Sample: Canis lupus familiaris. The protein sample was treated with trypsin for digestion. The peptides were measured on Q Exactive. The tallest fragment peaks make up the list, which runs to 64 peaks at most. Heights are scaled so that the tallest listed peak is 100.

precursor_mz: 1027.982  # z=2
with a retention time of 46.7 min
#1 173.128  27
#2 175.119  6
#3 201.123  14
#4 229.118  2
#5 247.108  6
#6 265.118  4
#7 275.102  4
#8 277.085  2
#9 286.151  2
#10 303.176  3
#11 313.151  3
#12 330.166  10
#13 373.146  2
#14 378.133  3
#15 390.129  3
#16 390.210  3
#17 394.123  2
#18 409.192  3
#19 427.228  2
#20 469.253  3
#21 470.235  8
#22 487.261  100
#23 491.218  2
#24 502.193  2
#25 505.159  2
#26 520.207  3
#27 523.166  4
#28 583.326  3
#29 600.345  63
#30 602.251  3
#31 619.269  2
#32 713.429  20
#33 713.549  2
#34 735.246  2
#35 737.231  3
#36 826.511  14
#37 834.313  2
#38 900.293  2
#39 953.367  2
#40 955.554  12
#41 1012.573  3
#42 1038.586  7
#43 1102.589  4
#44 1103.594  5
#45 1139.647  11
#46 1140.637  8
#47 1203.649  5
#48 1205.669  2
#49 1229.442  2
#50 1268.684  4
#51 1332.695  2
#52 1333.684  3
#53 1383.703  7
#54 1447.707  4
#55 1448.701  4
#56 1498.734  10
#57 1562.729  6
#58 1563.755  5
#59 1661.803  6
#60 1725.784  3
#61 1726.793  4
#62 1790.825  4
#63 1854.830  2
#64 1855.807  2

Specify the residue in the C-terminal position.
Residue: arginine (R).

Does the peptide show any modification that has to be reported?
Yes (oxidation on M9).

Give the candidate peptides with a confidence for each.
1) TVEYDDETM(+15.99)ELILPSGAR [almost certain, 99%]

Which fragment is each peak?
m/z 173.128: a2
m/z 175.119: y1
m/z 201.123: b2
m/z 229.118: int. VE
m/z 277.085: int. M(+15.99)E
m/z 286.151: y3-NH3
m/z 303.176: y3
m/z 313.151: int. PSGA
m/z 330.166: b3
m/z 378.133: int. ETM(+15.99)
m/z 390.210: y4
m/z 394.123: int. YDD
m/z 469.253: y5-H2O
m/z 470.235: y5-NH3
m/z 487.261: y5
m/z 491.218: int. TM(+15.99)EL
m/z 523.166: int. EYDD
m/z 583.326: y6-NH3
m/z 600.345: y6
m/z 713.429: y7
m/z 826.511: y8
m/z 834.313: b7-H2O
m/z 953.367: b8
m/z 955.554: y9
m/z 1038.586: y10-CH4SO
m/z 1102.589: y10
m/z 1103.594: y10 iso1
m/z 1203.649: y11
m/z 1229.442: b10
m/z 1268.684: y12-CH4SO
m/z 1332.695: y12
m/z 1383.703: y13-CH4SO
m/z 1447.707: y13
m/z 1448.701: y13 iso1
m/z 1498.734: y14-CH4SO
m/z 1562.729: y14
m/z 1661.803: y15-CH4SO
m/z 1725.784: y15
m/z 1726.793: y15 iso1
m/z 1854.830: y16